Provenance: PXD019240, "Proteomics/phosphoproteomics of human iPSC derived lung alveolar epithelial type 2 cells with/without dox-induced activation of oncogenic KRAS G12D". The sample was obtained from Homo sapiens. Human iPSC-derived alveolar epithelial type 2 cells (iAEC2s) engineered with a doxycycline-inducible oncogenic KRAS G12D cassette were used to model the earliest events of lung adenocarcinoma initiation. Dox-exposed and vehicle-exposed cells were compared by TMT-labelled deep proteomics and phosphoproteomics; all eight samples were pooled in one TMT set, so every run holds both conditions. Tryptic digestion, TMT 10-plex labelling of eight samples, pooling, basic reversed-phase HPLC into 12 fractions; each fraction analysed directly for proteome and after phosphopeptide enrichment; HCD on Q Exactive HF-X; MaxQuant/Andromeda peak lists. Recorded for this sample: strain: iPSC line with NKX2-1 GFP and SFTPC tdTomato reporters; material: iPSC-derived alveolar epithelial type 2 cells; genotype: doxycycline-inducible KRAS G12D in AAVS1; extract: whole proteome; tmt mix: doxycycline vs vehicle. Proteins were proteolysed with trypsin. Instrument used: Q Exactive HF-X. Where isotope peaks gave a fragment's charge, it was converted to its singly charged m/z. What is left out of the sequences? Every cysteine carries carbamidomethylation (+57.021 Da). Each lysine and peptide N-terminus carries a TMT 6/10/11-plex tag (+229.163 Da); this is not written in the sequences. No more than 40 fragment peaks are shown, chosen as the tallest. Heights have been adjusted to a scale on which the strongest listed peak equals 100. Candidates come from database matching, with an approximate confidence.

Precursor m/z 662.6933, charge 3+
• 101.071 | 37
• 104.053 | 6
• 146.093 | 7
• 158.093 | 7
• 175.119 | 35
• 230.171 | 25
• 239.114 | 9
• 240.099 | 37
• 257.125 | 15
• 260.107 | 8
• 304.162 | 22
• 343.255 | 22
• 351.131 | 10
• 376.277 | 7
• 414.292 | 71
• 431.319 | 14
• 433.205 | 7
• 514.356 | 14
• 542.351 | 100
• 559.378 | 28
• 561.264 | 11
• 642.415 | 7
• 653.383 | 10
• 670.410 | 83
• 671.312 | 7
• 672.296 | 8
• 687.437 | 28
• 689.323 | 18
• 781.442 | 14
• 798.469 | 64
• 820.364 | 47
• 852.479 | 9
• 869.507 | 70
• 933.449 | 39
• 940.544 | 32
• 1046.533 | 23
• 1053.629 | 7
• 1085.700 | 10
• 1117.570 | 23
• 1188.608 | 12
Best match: LAQQQAALLMQQEER
Probability correct: 0.99
Calculated mass: 1985.0567 Da; Precursor mass error: +0.7 ppm; Backbone bonds with an ion: 14 of 14; Source protein: Splicing factor 3B subunit 2 (SF3B2, Q13435); Protein's organism: Homo sapiens; Precursor neutral mass: 1985.058 Da; Order taken from the database: none
Matched peaks: 542.351 -> b3+, 670.410 -> b4+, 414.292 -> b2+, 869.507 -> b6+, 798.469 -> b5+, 820.364 -> y6+, 933.449 -> y7+, 101.071 -> imm. Q, 175.119 -> y1+, 940.544 -> b7+, 230.171 -> intact tag, 1046.533 -> y8+, 1117.570 -> y9+, 343.255 -> b1+, 304.162 -> y2+, 689.323 -> y5+, 257.125 -> QQ internal, 781.442 -> b5-NH3+, 514.356 -> a3+, 1188.608 -> y10+, 561.264 -> y4+, 653.383 -> b4-NH3+, 852.479 -> b6-NH3+, 260.107 -> MQ internal, 672.296 -> y5-NH3+, 671.312 -> y5-H2O+, 642.415 -> a4+, 1053.629 -> b8+, 433.205 -> y3+, 158.093 -> y1-NH3+, 104.053 -> imm. M